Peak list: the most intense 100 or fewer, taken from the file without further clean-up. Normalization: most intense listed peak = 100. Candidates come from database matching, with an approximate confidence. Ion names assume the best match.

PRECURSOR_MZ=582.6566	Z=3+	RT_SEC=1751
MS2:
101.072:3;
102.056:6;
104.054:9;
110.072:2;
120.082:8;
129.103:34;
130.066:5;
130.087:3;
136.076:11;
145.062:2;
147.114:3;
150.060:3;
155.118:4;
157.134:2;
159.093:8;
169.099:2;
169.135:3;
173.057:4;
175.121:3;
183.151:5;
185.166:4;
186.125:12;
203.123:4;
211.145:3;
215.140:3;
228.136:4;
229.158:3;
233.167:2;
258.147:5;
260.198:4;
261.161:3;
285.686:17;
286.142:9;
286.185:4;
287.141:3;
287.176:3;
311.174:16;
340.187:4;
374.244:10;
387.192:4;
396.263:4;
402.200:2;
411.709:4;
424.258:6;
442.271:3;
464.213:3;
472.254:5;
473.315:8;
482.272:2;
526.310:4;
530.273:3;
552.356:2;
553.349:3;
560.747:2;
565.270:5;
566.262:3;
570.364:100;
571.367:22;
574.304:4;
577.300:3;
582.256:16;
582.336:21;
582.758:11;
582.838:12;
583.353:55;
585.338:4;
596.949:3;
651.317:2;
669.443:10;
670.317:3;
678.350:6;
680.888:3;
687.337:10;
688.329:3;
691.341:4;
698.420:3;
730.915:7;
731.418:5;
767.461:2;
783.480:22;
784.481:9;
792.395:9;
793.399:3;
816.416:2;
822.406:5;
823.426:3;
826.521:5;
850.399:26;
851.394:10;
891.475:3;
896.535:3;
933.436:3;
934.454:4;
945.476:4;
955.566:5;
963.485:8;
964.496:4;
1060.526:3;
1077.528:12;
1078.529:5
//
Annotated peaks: 129.10 y1-H2O | 130.09 y1-NH3 | 136.08 immonium Y | 145.06 a2 | 147.11 y1 | 173.06 b2 | 186.13 internal GK | 215.14 internal LT | 228.14 internal IN | 258.15 a3 | 260.20 y2 | 285.69 y5^2+ | 286.14 b3 | 286.19 y5^2+ 13C | 287.18 internal TGK | 311.17 internal NVP | 374.24 y3 | 387.19 b4 | 402.20 internal TGKD | 424.26 internal INVP | 473.32 y4 | 570.36 y5 | 571.37 y5 13C | 669.44 y6 | 670.32 b7-NH3 | 678.35 b13-NH3^2+ | 687.34 b7 | 730.92 y13^2+ | 731.42 y13^2+ 13C | 783.48 y7 | 784.48 y7 13C | 822.41 a8 | 850.40 b8 | 945.48 b9-H2O | 963.49 b9 | 964.50 b9 13C | 1077.53 b10 | 1078.53 b10 13C
Best match: DGLTGKDYINVPVNLK [high]
PTMs: none | Matched intensity: 56%

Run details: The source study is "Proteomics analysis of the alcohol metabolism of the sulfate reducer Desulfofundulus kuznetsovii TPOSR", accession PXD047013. Species: Desulfofundulus sp. TPOSR. The proteins had been digested by trypsin. The fragmentation method was HCD, and the measurements were made on Orbitrap Exploris 480.